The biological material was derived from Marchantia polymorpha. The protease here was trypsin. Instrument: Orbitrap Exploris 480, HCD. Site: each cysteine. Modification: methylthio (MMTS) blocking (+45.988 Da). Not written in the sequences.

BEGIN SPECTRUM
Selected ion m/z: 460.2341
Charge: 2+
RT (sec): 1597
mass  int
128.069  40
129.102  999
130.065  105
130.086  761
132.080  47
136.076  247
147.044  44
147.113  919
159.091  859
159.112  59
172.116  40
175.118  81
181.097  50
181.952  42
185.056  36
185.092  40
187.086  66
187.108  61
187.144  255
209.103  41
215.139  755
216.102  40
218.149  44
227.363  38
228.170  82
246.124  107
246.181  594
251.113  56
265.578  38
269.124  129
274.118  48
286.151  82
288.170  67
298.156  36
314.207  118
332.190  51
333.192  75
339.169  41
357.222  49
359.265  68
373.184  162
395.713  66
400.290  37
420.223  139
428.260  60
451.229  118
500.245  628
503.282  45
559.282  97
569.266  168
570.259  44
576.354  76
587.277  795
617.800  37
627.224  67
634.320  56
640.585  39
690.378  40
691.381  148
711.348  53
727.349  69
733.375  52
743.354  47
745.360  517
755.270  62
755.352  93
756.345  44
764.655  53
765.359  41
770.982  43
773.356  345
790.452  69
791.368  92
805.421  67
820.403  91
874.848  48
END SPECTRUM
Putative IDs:
- ERVDSWK | high, 90%
Mods: none
Formula: C40H62N12O13
Calculated mass: 918.4559 Da
Precursor error: -2.5 ppm
Share of listed intensity explained: 59%
Bonds covered: 5 of 6
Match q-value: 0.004
Measured neutral mass: 918.454 Da
Annotation:
147.11 y1
333.19 y2
420.22 y3
634.32 y5
395.71 y6++
286.15 b2
500.25 b4
587.28 b5
773.36 b6
129.10 y1-H2O
130.09 y1-NH3
269.12 b2-NH3
569.27 b5-H2O
755.35 b6-H2O
357.22 a3
559.28 a5
745.36 a6
451.23 precursor-H2O++
246.12 internal SW-CO
274.12 internal SW
159.09 immonium W